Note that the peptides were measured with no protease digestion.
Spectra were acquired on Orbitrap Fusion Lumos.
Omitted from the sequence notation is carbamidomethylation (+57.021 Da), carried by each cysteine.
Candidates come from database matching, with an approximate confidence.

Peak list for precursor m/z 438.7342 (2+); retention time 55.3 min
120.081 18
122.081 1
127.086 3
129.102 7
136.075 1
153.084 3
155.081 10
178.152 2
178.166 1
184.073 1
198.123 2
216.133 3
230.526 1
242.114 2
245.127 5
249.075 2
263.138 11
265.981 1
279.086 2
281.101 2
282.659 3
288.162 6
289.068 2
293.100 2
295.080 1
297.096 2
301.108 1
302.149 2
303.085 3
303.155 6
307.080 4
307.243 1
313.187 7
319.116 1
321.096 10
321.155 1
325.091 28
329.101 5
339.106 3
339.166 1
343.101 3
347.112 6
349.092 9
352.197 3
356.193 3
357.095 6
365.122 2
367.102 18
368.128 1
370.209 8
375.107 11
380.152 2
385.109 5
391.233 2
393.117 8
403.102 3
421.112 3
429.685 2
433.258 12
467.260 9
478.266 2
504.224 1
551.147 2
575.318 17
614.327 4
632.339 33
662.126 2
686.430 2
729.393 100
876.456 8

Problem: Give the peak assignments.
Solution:
Imm-F 120.081
int(PG-CO) 127.086
int(PG) 155.081
int(SK-H2O) 198.123
int(SK) 216.133
int(GPS) 242.114
b2 245.127
y2 263.138
y5++ 288.162
b3 302.149
int(PSK) 313.187
int(PGPS) 339.166
b7++ 356.193
int(GPSK) 370.209
y3 391.233
int(PGPSK) 467.260
y4 478.266
y5 575.318
b6 614.327
y6 632.339
y7 729.393
p 876.456

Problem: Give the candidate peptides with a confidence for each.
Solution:
#1 FPGPSKPF - 0.99

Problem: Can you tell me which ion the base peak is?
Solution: The m/z 729.393 peak is y7, meaning the last 7 residues (PGPSKPF), charge 1+.

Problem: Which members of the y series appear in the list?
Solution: y2, y3, y4, y5, y6 and y7.

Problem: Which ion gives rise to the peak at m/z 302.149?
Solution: What appears at m/z 302.149 is b3, namely the first 3 residues (FPG), charge 1+.

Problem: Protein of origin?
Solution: T-cell-specific surface glycoprotein CD28 (CD28, P10747), residues 146 to 153.